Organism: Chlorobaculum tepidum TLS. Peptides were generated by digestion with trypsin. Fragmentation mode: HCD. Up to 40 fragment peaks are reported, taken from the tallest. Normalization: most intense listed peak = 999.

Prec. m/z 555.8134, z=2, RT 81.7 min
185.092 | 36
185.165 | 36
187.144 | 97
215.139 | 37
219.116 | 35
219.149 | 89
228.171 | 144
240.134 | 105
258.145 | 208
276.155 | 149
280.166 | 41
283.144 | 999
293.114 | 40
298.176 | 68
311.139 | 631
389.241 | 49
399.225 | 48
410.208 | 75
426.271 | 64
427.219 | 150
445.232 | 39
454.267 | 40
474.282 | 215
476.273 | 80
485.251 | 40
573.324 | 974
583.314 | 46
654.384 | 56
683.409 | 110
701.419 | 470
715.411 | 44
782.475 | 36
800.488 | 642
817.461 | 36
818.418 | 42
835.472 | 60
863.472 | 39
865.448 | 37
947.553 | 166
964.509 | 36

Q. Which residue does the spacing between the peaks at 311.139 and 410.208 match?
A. The residue matching the gap of 99.069 is valine (V), residue mass 99.068.

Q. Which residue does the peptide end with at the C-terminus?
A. K, that is, lysine.

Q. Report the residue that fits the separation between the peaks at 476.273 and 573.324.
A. Gap of 97.051 observed, consistent with residue mass 97.053 for proline (P).

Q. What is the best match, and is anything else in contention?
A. YFVKPSIEK (0.99)

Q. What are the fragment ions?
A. y2 276.155; y3 389.241; y4 476.273; y5 573.324; y6 701.419; y7 800.488; y8 947.553; y8²⁺ 474.282; b2 311.139; b3 410.208; b7 835.472; b8 964.509; y2-H2O 258.145; y6-H2O 683.409; y7-H2O 782.475; b7-H2O 817.461; a2 283.144; int PS 185.092; int VK 228.171; int PSI-H2O 280.166; int PSI 298.176; int KPSI 426.271; int PSIE 427.219

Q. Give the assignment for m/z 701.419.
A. Identity of m/z 701.419: y6 - the last 6 residues (KPSIEK), charge 1+.

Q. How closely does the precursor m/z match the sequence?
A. That is an error of +0.1 ppm, since the calculated m/z is 555.8133.

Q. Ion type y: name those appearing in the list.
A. y2, y3, y4, y5, y6, y7 and y8.